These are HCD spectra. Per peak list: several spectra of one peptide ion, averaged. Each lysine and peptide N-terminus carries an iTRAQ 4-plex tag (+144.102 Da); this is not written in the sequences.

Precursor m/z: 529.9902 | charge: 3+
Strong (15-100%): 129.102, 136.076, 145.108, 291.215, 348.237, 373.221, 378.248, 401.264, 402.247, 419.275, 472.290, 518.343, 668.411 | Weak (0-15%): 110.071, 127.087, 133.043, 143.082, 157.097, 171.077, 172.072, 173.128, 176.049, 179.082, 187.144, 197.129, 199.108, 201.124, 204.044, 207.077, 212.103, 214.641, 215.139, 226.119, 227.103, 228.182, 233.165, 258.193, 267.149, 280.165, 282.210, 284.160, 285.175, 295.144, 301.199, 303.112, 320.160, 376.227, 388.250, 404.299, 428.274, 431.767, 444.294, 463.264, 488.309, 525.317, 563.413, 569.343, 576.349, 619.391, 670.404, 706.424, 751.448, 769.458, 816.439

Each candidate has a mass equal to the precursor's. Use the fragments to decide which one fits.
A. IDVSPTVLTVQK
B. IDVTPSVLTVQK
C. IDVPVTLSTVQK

Choose C, IDVPVTLSTVQK. Count the b and y ions that match: 7 for A, 8 for B and 11 for C.

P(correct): 99%
Annotation:
- 145.108: intact tag
- 173.128: int(VT-CO)
- 187.144: int(TL-CO)
- 197.129: int(VP)
- 201.124: int(VT)
- 215.139: int(TL)
- 258.193: b_1
- 291.215: y_1
- 373.221: b_2
- 401.264: y_2-H2O
- 402.247: y_2-NH3
- 419.275: y_2
- 444.294: a_3
- 472.290: b_3
- 518.343: y_3
- 569.343: b_4
- 619.391: y_4
- 668.411: b_5
- 706.424: y_5
- 751.448: b_6-H2O
- 769.458: b_6